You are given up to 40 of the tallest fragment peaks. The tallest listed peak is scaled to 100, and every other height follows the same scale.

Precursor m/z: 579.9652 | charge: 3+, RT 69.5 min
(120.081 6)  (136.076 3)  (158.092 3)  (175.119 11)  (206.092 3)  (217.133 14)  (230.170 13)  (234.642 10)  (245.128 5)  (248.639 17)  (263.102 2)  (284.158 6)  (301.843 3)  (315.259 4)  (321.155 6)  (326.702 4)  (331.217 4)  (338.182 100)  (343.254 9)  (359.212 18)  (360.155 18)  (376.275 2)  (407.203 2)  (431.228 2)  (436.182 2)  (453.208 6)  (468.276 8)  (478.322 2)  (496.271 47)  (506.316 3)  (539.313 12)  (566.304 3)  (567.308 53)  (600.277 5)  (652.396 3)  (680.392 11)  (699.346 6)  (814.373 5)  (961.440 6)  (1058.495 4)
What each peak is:
  120.081 imm F
  136.076 imm Y
  158.092 y1-17
  175.119 y1
  217.133 int PF-28
  230.170 intact tag
  245.128 int PF
  248.639 b2(2+)
  263.102 int FD
  284.158 b3(2+)
  321.155 y2-17
  331.217 a1
  338.182 y2
  359.212 b1
  360.155 int PFD
  436.182 y3-17
  453.208 y3
  468.276 a2
  496.271 b2
  539.313 a3
  567.308 b3
  600.277 y4
  652.396 a4
  680.392 b4
  699.346 y5
  814.373 y6
  961.440 y7
  1058.495 y8
Ranking:
1) (+229.16)-EHAIPFDVFN(+0.98)YR (high)
Modifications: a TMT 6/10/11-plex tag on the N-terminus and deamidation on N10
Theoretical neutral mass: 1736.8725 Da
Precursor mass error: +0.7 ppm
Intensity explained: 89%
Bonds covered: 11 of 11
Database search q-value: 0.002
Precursor neutral mass: 1736.874 Da
Residues the ladder does not order: none

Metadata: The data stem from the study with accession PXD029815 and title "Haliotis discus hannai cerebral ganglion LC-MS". The sample material stems from Haliotis discus hannai. Recorded for this sample: run type: fraction series; material: cerebral ganglion; time of day: 00:00 (group D) and 12:00 (group L) mixed in TMT set. Proteolysis was carried out with trypsin. Spectra were acquired by HCD fragmentation; the instrument was LTQ FT.